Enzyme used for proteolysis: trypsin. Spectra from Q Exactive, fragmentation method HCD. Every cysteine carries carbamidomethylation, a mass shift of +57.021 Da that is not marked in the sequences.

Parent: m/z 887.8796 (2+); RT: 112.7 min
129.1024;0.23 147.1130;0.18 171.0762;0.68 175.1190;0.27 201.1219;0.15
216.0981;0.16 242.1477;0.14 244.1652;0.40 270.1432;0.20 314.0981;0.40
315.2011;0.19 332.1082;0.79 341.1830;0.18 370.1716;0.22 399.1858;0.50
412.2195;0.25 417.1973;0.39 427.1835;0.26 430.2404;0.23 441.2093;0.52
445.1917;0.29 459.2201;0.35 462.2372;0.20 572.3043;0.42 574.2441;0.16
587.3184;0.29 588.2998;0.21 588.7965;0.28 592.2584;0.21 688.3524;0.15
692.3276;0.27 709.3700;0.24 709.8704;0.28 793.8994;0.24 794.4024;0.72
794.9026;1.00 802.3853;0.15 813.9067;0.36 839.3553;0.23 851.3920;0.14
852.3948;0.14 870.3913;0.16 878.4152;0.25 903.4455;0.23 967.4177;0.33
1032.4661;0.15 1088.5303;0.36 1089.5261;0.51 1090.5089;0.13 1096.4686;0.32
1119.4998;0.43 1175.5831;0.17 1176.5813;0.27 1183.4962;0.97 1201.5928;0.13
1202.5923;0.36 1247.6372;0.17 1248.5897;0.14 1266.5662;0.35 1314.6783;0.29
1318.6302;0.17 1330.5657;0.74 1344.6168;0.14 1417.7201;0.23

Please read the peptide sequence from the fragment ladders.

The precursor ion at m/z 887.8796 carries charge 2+, so its neutral mass is 1773.745 Da.

Reading from the C-terminal end, the y series starts at water plus a proton (19.018):
y1 147.1130: +128.0952 = K
y2 244.1652: +97.0522 = P
y3 315.2011: +71.0359 = A
y4 462.2372: +147.0361 = M(+15.99)
y6 692.3276: +230.0904 = a gap consistent with E + T, or M + V
y7 839.3553: +147.0277 = M(+15.99)
y8 967.4177: +128.0624 = Q
y9 1096.4686: +129.0509 = E
y10 1183.4962: +87.0276 = S
y11 1330.5657: +147.0695 = F
How far from the last y ion to MH+? 444.19 = a gap of unknown composition

In the b series, reading runs from the N-terminus and begins at a proton (1.007):
b ion 332.1082: +331.1009 = a gap of unknown composition
b ion 445.1917: +113.0835 = L/I
b ion 592.2584: +147.0667 = F

Putting the steps together: <331.1009>LFSEQM(ox)<230.0904>M(ox)APK. This is not a full sequence. Read L as L or I.

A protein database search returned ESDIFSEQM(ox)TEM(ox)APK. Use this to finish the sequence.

ESD weighs 331.102, for the gap of 331.1009.
TE weighs 230.090, for the gap of 230.0904.
The peptide's calculated mass is 1773.744 Da.

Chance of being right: 0.99
Assignments: 147.1130 [y1 +K], 244.1652 [y2 +P], 315.2011 [y3 +A], 462.2372 [y4 +M(ox)], 692.3276 [y6 +TE], 839.3553 [y7 +M(ox)], 967.4177 [y8 +Q], 1096.4686 [y9 +E], 1183.4962 [y10 +S], 1330.5657 [y11 +F], 332.1082 [b3 +ESD], 445.1917 [b4 +I], 592.2584 [b5 +F], 129.1024 [y1-H2O], 1032.4661 [y9-CH4SO], 1119.4998 [y10-CH4SO], 1266.5662 [y11-CH4SO], 314.0981 [b3-H2O], 427.1835 [b4-H2O], 574.2441 [b5-H2O], 417.1973 [a4]